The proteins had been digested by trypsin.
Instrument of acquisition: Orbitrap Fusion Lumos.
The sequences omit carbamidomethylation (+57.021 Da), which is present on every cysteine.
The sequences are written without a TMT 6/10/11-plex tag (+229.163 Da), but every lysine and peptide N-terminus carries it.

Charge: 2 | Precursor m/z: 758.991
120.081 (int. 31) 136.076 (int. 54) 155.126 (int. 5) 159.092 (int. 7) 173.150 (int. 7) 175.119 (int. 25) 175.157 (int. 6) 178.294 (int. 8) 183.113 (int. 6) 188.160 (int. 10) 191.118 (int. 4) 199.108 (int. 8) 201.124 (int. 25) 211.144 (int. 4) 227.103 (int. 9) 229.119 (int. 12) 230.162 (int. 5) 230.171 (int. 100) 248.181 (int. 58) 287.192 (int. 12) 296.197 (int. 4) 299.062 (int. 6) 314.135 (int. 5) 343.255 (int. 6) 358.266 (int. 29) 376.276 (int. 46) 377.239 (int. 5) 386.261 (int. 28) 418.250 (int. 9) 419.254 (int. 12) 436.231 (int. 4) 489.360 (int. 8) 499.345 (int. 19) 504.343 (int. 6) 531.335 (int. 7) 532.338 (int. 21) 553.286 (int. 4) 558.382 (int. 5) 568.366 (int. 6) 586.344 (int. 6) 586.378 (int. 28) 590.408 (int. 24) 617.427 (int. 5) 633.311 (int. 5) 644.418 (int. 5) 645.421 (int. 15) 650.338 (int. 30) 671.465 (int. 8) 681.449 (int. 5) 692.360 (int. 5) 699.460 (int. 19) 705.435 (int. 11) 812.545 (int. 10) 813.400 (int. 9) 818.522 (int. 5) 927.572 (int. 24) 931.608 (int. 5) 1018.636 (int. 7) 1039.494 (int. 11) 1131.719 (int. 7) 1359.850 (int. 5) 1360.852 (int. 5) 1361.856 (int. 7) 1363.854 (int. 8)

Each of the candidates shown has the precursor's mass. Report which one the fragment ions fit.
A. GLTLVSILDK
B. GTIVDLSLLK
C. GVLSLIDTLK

Select C (GVLSLIDTLK). Matched b and y ions by option: 2 for A, 3 for B and 15 for C.

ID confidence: almost certain
Explained peaks:
m/z 230.171: whole tag
m/z 287.192: b1
m/z 358.266: a2
m/z 376.276: y1
m/z 386.261: b2
m/z 489.360: y2
m/z 499.345: b3
m/z 558.382: a4
m/z 568.366: b4-H2O
m/z 586.378: b4
m/z 590.408: y3
m/z 671.465: a5
m/z 681.449: b5-H2O
m/z 699.460: b5
m/z 705.435: y4
m/z 812.545: b6
m/z 818.522: y5
m/z 927.572: b7
m/z 931.608: y6
m/z 1018.636: y7
m/z 1131.719: y8